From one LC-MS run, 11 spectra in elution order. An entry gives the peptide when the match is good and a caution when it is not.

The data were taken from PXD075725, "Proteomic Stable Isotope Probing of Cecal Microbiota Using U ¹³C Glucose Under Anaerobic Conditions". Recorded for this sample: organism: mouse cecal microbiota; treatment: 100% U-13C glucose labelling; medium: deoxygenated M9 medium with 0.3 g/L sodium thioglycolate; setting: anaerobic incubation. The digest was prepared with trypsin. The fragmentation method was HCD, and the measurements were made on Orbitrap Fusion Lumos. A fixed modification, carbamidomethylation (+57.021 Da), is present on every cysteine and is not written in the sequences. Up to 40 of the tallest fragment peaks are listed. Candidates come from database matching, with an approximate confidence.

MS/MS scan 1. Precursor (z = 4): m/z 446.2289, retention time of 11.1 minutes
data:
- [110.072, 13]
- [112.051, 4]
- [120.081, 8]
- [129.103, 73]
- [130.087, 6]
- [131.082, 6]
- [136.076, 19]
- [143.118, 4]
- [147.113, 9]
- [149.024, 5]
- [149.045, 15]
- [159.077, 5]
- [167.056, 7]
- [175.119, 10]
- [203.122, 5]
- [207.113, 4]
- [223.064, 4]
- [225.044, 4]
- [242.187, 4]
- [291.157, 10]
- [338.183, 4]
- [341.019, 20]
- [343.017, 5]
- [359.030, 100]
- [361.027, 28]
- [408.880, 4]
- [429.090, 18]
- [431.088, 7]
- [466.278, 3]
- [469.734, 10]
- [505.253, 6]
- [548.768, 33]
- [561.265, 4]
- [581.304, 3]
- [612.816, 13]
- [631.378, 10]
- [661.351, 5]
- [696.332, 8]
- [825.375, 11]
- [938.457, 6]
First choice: no reliable match

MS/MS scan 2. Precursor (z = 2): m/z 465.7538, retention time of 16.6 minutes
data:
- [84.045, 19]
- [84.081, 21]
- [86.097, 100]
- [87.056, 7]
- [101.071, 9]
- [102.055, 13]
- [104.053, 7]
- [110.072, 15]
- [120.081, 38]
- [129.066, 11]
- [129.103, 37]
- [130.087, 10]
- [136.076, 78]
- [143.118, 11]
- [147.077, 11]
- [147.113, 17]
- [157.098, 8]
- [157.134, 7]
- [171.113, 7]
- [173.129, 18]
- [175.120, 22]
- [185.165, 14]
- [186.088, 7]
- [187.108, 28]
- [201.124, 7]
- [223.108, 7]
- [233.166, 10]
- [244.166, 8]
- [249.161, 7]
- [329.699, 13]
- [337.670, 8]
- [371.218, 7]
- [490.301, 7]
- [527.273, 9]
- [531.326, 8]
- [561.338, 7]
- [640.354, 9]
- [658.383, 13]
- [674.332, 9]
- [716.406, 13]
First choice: VDRVGDAAK
ID confidence: 30%
Runners-up: TGNAELLGR (20%); something unlisted (50%)
Marked peaks (top candidate):
- 147.113: y1 +K
- 716.406: y7
- 129.103: y1-H2O
- 130.087: y1-NH3
- 201.124: y2-NH3
- 187.108: a2
- 84.081: immonium K-NH3

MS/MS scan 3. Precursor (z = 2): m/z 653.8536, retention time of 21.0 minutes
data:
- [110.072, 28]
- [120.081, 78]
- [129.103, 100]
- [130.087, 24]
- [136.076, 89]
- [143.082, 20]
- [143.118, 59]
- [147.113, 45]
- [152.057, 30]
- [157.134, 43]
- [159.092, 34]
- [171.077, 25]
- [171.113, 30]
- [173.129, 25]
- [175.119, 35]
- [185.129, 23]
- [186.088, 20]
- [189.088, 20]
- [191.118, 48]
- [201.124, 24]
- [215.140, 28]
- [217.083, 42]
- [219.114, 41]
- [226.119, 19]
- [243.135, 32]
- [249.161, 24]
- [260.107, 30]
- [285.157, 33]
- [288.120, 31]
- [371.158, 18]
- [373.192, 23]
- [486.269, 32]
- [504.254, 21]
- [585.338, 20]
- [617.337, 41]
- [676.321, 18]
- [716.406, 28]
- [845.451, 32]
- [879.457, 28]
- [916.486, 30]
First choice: no confident match

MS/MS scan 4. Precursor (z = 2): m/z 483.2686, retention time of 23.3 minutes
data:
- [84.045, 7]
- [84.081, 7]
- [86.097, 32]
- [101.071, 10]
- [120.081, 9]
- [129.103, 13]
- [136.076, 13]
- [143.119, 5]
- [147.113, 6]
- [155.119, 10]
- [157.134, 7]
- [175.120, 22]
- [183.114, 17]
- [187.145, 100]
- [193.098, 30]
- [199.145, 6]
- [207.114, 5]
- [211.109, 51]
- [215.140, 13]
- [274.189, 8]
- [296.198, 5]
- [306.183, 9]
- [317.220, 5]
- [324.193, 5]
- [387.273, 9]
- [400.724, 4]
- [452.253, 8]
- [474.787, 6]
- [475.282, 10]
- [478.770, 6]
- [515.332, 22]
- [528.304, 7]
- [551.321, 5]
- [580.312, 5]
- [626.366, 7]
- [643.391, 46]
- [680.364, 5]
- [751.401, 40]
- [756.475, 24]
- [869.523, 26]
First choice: TIAEAYGIK
ID confidence: 90%
Runners-up: none found
Theoretical neutral mass: 964.5229 Da
Bond coverage: 5 of 8
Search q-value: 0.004
Marked peaks:
- 147.113: y1 +K
- 317.220: y3 +GI
- 551.321: y5 +AY
- 680.364: y6 +E
- 751.401: y7 +A
- 215.140: b2 +TI
- 129.103: y1-H2O
- 187.145: a2
- 84.045: immonium E-H2O
- 84.081: immonium K-NH3
- 86.097: immonium L/I
- 136.076: immonium Y

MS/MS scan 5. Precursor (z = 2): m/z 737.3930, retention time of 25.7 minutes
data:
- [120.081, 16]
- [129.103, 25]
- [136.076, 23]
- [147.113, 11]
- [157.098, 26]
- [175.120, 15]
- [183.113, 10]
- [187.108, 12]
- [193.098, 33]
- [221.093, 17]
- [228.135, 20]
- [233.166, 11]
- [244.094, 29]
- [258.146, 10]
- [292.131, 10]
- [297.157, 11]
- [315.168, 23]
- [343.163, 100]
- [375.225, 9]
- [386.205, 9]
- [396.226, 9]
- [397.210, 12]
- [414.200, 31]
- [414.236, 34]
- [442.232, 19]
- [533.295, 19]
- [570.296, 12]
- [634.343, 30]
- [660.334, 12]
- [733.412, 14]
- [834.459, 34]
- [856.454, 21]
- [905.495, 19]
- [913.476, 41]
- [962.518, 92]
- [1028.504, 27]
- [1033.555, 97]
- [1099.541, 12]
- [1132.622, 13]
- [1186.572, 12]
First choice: no reliable match

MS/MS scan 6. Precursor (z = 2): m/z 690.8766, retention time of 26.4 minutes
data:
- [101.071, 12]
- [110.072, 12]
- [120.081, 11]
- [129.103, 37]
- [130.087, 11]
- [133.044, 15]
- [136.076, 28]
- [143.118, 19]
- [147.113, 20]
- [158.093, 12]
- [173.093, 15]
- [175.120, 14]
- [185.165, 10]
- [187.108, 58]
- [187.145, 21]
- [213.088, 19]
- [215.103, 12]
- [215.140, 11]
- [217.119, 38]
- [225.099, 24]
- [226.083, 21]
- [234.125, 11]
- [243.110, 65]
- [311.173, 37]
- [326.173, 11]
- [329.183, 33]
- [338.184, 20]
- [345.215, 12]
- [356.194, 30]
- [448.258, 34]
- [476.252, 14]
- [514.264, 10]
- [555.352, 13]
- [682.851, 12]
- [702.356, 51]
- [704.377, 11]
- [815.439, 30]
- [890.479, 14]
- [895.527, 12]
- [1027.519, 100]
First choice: no confident match

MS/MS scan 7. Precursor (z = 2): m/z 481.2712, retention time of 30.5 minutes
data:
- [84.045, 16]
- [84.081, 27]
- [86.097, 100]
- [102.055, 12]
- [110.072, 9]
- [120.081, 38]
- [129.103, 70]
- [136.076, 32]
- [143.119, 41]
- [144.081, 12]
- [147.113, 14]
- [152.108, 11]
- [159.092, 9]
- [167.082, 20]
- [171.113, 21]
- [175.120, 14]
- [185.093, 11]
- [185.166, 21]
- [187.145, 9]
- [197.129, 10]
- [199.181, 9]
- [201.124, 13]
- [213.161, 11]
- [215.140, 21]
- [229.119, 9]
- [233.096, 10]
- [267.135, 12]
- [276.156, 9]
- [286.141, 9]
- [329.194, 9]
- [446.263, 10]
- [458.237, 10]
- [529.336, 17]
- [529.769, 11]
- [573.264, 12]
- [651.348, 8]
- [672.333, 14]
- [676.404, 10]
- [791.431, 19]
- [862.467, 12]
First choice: VADFPSVVK
ID confidence: 90%
Runners-up: none found
Theoretical neutral mass: 960.5280 Da
Bond coverage: 5 of 8
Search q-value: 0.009
Marked peaks:
- 147.113: y1 +K
- 529.336: y5
- 676.404: y6 +F
- 791.431: y7 +D
- 862.467: y8 +A
- 171.113: b2 +VA
- 286.141: b3 +D
- 129.103: y1-H2O
- 143.119: a2
- 84.081: immonium K-NH3
- 120.081: immonium F

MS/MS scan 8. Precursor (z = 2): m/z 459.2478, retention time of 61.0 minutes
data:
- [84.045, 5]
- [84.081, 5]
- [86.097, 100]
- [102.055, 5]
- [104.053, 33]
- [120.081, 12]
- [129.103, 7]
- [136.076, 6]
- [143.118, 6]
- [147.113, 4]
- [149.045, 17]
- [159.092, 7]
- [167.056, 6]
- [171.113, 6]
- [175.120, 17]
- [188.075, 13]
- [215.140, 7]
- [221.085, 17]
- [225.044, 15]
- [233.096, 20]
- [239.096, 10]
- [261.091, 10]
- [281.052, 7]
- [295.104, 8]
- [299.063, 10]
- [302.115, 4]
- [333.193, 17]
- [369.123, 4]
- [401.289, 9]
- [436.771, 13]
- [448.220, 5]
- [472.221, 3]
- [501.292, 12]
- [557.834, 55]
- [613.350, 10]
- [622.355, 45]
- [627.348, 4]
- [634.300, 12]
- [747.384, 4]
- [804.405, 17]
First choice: IGIWDWK
ID confidence: 95%
Runners-up: none found
Theoretical neutral mass: 916.4807 Da
Bond coverage: 6 of 6
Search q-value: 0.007
Marked peaks:
- 147.113: y1 +K
- 333.193: y2 +W
- 448.220: y3 +D
- 634.300: y4 +W
- 747.384: y5 +I
- 804.405: y6 +G
- 171.113: b2 +IG
- 129.103: y1-H2O
- 143.118: a2
- 472.221: GIWD internal
- 84.081: immonium K-NH3
- 86.097: immonium L/I
- 159.092: immonium W

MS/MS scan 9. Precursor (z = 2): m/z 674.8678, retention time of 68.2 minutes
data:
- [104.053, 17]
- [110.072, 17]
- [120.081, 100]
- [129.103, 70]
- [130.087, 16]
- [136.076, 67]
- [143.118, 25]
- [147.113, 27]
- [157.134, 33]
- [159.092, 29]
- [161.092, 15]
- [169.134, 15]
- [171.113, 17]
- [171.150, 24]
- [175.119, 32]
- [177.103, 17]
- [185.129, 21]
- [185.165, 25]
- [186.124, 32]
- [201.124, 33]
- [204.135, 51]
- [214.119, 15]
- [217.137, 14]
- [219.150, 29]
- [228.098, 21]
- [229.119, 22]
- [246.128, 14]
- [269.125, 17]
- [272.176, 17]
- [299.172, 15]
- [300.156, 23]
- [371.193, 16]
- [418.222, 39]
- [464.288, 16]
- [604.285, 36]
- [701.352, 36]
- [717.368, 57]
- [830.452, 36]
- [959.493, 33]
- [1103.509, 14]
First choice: IANMNDLLFIGK
ID confidence: 85%
Runners-up: something unlisted (15%)
Theoretical neutral mass: 1347.7221 Da
Bond coverage: 5 of 11
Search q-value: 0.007
Marked peaks:
- 147.113: y1 +K
- 204.135: y2 +G
- 464.288: y4 +FI
- 185.129: b2 +IA
- 299.172: b3 +N
- 129.103: y1-H2O
- 130.087: y1-NH3
- 186.124: y2-H2O
- 157.134: a2
- 104.053: immonium M
- 120.081: immonium F

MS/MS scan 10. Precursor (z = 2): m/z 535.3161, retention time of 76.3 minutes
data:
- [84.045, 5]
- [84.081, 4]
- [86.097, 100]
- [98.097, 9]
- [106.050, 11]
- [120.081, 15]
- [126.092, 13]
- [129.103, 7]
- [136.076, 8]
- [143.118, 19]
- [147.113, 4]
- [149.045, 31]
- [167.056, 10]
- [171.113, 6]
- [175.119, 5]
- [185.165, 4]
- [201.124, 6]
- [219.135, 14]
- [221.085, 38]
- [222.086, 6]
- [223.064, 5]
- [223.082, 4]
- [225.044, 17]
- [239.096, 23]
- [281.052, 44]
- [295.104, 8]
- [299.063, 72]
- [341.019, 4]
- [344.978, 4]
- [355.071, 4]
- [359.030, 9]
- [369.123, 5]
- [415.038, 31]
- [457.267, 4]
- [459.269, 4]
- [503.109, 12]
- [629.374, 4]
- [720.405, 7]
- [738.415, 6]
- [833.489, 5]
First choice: RPLEELIIS
ID confidence: 60%
Runners-up: something unlisted (40%)
Marked peaks:
- 106.050: y1 +S
- 219.135: y2 +I
- 738.415: b6
- 201.124: y2-H2O
- 720.405: b6-H2O
- 833.489: b7-H2O
- 84.045: immonium E-H2O
- 86.097: immonium L/I

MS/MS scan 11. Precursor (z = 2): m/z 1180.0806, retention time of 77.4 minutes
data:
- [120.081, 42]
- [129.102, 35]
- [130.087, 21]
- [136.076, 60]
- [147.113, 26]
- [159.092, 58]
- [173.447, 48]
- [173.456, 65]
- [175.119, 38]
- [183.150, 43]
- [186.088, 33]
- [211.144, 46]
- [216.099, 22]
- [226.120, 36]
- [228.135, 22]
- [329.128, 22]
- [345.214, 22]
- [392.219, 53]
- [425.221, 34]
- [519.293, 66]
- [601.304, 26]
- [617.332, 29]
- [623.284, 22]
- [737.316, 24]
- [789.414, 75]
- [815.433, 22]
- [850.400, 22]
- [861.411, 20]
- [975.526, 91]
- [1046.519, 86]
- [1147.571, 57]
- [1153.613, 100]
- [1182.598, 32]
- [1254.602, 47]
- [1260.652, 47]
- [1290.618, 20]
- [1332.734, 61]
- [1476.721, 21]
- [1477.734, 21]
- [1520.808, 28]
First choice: MNTYETVFILTPVLSDEQMK
ID confidence: 90%
Runners-up: none found
Theoretical neutral mass: 2358.1487 Da
Bond coverage: 7 of 19
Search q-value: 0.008
Marked peaks:
- 147.113: y1 +K
- 737.316: y6
- 850.400: y7 +L
- 1046.519: y9 +PV
- 1147.571: y10 +T
- 1260.652: y11 +L
- 1520.808: y13 +FI
- 129.102: y1-H2O
- 130.087: y1-NH3
- 329.128: b3-H2O
- 120.081: immonium F
- 136.076: immonium Y